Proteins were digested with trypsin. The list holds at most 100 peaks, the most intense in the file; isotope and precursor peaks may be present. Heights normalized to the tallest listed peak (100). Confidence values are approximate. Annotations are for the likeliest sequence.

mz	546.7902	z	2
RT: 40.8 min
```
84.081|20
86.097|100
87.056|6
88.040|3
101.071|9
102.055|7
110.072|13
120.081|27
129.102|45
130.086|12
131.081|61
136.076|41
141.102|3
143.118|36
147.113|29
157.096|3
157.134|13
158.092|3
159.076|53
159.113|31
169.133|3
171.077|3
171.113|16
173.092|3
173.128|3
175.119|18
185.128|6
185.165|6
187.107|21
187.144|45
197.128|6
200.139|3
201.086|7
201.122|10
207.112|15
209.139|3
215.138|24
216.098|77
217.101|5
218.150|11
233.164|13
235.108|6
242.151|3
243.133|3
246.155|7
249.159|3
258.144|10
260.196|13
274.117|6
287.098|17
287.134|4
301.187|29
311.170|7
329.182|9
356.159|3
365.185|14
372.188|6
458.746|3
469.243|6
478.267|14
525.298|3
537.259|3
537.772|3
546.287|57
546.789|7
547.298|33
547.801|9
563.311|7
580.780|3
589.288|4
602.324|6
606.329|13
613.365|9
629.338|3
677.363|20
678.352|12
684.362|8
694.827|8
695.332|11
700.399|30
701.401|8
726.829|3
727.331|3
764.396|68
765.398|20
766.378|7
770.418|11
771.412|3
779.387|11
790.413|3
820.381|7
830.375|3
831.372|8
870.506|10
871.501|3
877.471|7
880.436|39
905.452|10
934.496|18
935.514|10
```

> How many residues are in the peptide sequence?
Its length is 11 residues.

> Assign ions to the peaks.
y1 at 147.113; y2 at 218.150; y3 at 365.185; y4 at 478.267; y5 at 606.329; y6 at 677.363; y7 at 764.396; y9 at 934.496; b2 at 159.076; b3 at 216.098; b4 at 329.182; y1-H2O at 129.102; y1-NH3 at 130.086; y2-H2O at 200.139; y2-NH3 at 201.122; y6-CH4SO at 613.365; y7-CH4SO at 700.399; y9-CH4SO at 870.506; y9-H2O^2 at 458.746; b4-H2O at 311.170; b6-H2O at 469.243; a2 at 131.081; a4 at 301.187; precursor^2 at 546.789; AGL internal at 242.151; GLS internal at 258.144; SAQ internal at 287.134; imm. K-NH3 at 84.081; imm. L/I at 86.097; imm. Q at 101.071; b3 iso1 at 217.101; y7-CH4SO iso1 at 701.401; y7 iso1 at 765.398

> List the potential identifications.
1. SAGLSAQLM[Oxidation]AK (prob. 0.99)

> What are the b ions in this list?
b2, b3 and b4.

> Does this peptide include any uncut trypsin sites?
Zero missed sites.

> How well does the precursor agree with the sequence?
Calculation gives m/z 546.7895, hence an error of +1.2 ppm.

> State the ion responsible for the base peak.
The signal at m/z 86.097 corresponds to imm. L/I, namely the immonium ion of leucine or isoleucine.